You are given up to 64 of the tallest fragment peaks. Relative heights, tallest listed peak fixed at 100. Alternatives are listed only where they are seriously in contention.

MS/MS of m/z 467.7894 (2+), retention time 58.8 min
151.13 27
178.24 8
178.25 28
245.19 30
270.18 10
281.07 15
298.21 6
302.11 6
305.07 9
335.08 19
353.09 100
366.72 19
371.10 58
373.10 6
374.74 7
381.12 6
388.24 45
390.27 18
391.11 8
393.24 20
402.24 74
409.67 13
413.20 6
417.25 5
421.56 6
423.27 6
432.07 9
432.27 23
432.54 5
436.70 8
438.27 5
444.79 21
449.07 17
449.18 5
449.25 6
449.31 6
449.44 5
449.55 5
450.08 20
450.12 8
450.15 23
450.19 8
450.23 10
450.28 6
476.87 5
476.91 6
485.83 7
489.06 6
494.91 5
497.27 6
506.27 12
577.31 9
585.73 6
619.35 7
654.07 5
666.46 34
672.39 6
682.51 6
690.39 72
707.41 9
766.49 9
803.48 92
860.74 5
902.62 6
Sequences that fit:
* APSLHALLL, weak
* RYSVAIIL, weak
* SVYRALLL, very weak
Different peptides fit this precursor.
Measured neutral mass: 933.564 Da
Peak identities under the best match:
  245.19 y2
  298.21 int ALL
  374.74 y7-H2O^2
  393.24 b8-H2O^2
  402.24 b8^2
  423.27 y8-H2O^2
  432.27 y8^2
  506.27 b5
  577.31 b6
  619.35 int PSLHAL
  672.39 b7-H2O
  690.39 b7
  766.49 y7
  803.48 b8

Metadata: Sample source (organism): Homo sapiens. Recorded for this sample: material: CD34-enriched hematopoietic progenitor cells from mobilized blood; clinical group: benign (no hematological malignancy); extract: HLA class I peptides (W6/32 immunoaffinity); method: nano-LC-MS/MS, Orbitrap Fusion Lumos, CID, positive. No protease was used to prepare these peptides. Tandem mass spectra were obtained by CID.